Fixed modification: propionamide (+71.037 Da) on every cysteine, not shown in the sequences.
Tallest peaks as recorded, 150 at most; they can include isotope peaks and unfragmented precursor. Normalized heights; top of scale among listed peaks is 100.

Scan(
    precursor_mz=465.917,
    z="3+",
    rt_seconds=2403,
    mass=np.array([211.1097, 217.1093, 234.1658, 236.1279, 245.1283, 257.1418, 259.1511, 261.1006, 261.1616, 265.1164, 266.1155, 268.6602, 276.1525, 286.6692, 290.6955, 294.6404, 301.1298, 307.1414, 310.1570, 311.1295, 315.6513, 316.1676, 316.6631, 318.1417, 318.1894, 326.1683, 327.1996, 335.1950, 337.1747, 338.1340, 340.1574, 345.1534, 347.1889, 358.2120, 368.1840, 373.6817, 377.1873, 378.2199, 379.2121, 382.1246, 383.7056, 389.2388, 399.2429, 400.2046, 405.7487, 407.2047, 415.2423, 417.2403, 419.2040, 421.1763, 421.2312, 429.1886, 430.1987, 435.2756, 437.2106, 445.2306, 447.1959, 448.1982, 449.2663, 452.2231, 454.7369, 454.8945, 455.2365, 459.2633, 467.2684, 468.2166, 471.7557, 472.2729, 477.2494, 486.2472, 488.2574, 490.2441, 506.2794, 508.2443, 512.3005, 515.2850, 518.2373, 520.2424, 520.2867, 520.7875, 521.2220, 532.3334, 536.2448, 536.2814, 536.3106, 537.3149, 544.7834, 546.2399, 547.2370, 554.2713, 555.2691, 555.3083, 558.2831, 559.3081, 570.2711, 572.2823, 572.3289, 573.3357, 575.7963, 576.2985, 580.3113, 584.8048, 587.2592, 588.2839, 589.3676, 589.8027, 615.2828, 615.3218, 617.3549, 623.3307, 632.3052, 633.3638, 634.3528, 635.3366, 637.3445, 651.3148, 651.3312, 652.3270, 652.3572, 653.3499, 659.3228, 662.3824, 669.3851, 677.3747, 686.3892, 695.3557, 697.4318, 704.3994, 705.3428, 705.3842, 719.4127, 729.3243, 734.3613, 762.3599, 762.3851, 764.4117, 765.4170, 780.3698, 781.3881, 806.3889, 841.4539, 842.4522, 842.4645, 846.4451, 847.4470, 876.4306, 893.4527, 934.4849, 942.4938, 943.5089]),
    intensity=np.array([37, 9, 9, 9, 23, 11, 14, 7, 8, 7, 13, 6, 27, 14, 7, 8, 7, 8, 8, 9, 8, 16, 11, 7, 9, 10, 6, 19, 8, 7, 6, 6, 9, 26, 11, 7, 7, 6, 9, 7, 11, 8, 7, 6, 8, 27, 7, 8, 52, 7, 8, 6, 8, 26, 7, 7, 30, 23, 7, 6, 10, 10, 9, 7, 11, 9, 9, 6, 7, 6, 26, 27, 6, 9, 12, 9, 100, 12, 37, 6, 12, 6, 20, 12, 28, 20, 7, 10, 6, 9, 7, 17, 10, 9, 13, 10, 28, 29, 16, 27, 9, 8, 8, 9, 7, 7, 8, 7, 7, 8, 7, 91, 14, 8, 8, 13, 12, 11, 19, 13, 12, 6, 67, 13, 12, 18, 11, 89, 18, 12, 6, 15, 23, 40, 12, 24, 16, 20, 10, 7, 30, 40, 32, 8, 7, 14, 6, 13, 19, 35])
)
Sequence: NIEPTHAPFIEK, probability 0.99
Modifications: none
Calculated monoisotopic mass: 1394.7194 Da
Explained intensity: 27%
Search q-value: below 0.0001
Observed mass: 1394.729 Da
Order not fixed by the main ion series: N1-I2, E11-K12
Identified fragments: [(211.11, "b2-NH3"), (268.66, "y4^2"), (276.15, "y2"), (316.17, "internal APF"), (347.19, "y9^3"), (358.21, "internal PFI"), (373.68, "b7-NH3^2"), (389.24, "y3"), (407.20, "internal PTHA"), (421.23, "y7^2"), (437.21, "b4-NH3"), (471.76, "y8^2"), (520.29, "y9^2"), (520.79, "y9^2 13C"), (536.31, "y4"), (537.31, "y4 13C"), (575.80, "y10-H2O^2"), (576.30, "y10-NH3^2"), (584.80, "y10^2"), (633.36, "y5"), (686.39, "y6-H2O"), (704.40, "y6"), (841.45, "y7"), (842.46, "y7 13C"), (942.49, "y8")]

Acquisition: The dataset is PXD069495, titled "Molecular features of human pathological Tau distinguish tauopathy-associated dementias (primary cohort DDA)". Species sampled: Homo sapiens. Sample conditions: material: cerebral cortex; clinical group: chronic traumatic encephalopathy; extract: sarkosyl-insoluble fraction. Proteins were proteolysed with trypsin. For these measurements the instrument was timsTOF Pro.